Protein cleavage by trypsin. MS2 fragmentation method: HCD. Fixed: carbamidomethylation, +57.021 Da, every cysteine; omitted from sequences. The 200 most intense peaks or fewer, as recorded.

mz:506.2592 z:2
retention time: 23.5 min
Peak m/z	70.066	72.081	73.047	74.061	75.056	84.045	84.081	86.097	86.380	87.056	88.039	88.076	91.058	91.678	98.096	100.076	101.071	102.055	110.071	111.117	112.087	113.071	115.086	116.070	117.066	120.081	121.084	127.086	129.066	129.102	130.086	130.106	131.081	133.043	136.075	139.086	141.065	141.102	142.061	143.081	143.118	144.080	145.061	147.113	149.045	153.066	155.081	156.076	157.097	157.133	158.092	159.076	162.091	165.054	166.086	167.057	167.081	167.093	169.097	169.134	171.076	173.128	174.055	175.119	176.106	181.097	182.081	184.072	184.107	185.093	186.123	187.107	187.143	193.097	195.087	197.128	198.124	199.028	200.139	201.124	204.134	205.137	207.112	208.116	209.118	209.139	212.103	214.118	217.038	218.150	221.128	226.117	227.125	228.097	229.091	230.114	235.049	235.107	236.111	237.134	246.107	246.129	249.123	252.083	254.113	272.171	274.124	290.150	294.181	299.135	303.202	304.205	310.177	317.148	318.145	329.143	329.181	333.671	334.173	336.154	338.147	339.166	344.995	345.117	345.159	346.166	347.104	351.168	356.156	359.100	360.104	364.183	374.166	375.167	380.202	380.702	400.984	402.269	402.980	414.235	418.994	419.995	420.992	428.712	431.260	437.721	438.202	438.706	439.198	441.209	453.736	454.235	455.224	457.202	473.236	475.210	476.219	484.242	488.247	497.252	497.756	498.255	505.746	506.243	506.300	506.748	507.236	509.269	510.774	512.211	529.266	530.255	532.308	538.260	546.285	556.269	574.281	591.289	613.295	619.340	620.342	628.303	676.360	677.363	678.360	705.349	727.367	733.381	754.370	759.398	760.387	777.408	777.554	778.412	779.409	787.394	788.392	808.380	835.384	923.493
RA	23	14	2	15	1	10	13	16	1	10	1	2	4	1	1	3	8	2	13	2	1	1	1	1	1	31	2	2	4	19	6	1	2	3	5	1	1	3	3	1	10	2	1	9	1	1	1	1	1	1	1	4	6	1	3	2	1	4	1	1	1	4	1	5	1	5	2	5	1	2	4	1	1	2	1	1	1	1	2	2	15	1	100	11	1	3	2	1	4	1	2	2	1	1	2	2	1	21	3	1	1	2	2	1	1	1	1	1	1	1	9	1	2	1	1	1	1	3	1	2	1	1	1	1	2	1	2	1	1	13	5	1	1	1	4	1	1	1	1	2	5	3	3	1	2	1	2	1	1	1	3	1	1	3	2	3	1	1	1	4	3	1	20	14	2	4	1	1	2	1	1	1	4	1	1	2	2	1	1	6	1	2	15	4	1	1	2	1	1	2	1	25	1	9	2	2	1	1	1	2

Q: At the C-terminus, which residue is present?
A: K (lysine).

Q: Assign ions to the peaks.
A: 147.113: y1 +K, 204.134: y2 +G, 303.202: y3 +V, 431.260: y4 +Q, 532.308: y5 +T, 619.340: y6 +S, 310.177: y6^2, 676.360: y7 +G, 777.408: y8 +T, 235.107: b2 +SF, 336.154: b3 +T, 808.380: b8, 129.102: y1-H2O, 130.086: y1-NH3, 186.123: y2-H2O, 187.107: y2-NH3, 414.235: y4-NH3, 759.398: y8-H2O, 760.387: y8-NH3, 380.202: y8-H2O^2, 453.736: y9-H2O^2, 318.145: b3-H2O, 207.112: a2, 497.252: precursor-H2O^2, 117.066: internal GS-CO, 131.081: internal TG-CO, 141.065: internal TG-H2O, 145.061: internal GS, 157.097: internal VG, 159.076: internal TG, 212.103: internal TQ-H2O, 221.128: internal FT-CO, 228.097: internal TGS-H2O, 230.114: internal TQ, 246.107: internal TGS, 249.123: internal FT, 299.135: internal STQ-H2O, 317.148: internal STQ, 329.181: internal TQV, 374.166: internal GSTQ, 72.081: imm V, 74.061: imm T, 84.045: imm Q-NH3, 84.081: imm K-NH3, 101.071: imm Q, 120.081: imm F, 121.084: imm F M+1, 130.106: y1-H2O M+1, 205.137: y2 M+1, 208.116: a2 M+1, 209.118: a2 M+2, 236.111: b2 M+1, 304.205: y3 M+1, 380.702: y8-H2O^2 M+1, 454.235: y9-H2O^2 M+1, 497.756: precursor-H2O^2 M+1, 498.255: precursor-H2O^2 M+2, 620.342: y6 M+1, 677.363: y7 M+1, 778.412: y8 M+1, 779.409: y8 M+2

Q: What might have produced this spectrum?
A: SFTGSTQVGK
Confidence: 99%

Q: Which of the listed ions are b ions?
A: b2, b3 and b8.

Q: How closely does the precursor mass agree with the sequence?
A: From the calculated m/z, 506.2589, an error of +0.6 ppm follows.

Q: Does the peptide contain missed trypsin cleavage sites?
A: None were missed.

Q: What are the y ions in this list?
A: y1, y2, y3, y4, y5, y6, y7 and y8.